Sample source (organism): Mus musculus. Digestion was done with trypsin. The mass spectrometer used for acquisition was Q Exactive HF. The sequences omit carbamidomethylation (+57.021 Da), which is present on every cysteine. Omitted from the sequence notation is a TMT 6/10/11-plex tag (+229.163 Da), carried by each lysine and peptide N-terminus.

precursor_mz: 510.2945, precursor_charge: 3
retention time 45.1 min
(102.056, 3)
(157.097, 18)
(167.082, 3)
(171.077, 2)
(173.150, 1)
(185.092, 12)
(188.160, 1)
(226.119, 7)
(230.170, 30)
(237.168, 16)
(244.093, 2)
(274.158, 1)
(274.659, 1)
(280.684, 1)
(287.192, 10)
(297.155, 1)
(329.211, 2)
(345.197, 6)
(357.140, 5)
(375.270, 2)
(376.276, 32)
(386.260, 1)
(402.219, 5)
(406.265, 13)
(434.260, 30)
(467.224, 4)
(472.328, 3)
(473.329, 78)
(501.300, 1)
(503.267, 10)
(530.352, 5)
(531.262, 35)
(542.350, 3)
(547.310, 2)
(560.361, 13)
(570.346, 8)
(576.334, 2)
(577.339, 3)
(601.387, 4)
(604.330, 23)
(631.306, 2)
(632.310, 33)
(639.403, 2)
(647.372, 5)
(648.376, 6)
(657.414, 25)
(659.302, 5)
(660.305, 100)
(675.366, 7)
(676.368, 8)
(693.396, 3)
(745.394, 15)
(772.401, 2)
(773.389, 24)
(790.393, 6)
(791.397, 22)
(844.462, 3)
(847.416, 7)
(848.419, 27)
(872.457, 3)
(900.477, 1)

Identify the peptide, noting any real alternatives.
DGEEIVPSPK (confidence 99%)

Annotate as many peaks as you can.
102.056 = imm E; 157.097 = int. PS-CO; 167.082 = int. PS-H2O; 185.092 = int. PS; 230.170 = cleaved tag; 237.168 = y2^2; 280.684 = y3^2; 329.211 = y4^2; 345.197 = b1; 376.276 = y1; 402.219 = b2; 473.329 = y2; 503.267 = a3; 531.262 = b3; 542.350 = y3-H2O; 560.361 = y3; 632.310 = a4; 639.403 = y4-H2O; 657.414 = y4; 660.305 = b4; 745.394 = a5; 773.389 = b5; 844.462 = a6; 872.457 = b6

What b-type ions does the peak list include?
b1, b2, b3, b4, b5 and b6.

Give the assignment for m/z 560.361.
The identity of the m/z 560.361 peak is y3: the last 3 residues (SPK), charge 1+.

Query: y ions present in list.
y1, y2, y3 and y4.

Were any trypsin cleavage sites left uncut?
There are none.